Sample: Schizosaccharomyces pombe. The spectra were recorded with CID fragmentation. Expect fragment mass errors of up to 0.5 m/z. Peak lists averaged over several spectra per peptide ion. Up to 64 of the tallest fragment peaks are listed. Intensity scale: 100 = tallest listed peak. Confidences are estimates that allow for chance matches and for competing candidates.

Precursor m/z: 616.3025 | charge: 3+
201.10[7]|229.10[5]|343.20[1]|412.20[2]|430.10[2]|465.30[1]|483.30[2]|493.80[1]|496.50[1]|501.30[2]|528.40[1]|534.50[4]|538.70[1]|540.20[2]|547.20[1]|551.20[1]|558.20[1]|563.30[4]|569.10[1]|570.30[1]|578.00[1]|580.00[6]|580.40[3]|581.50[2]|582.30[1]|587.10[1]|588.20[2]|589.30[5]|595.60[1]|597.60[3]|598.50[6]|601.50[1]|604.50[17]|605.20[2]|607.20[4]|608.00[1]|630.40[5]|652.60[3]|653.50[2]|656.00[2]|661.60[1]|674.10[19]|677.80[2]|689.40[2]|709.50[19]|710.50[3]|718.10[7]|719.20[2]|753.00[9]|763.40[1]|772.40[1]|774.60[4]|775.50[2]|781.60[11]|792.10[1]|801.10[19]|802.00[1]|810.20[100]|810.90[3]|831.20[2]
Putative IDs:
- DLGGSASTGDFTHAILER (confident, 99%)
Molecular formula: C78H123N23O29
Order not fixed by the main ion series: D1-L2, G9-R18
Annotated peaks: 580.00 is y10++, 630.40 is y11++, 674.10 is y12++, 709.50 is y13++, 753.00 is y14++, 781.60 is y15++, 810.20 is y16++, 229.10 is b2+, 430.10 is b5+, 501.30 is b6+, 801.10 is y16-H2O++, 201.10 is a2+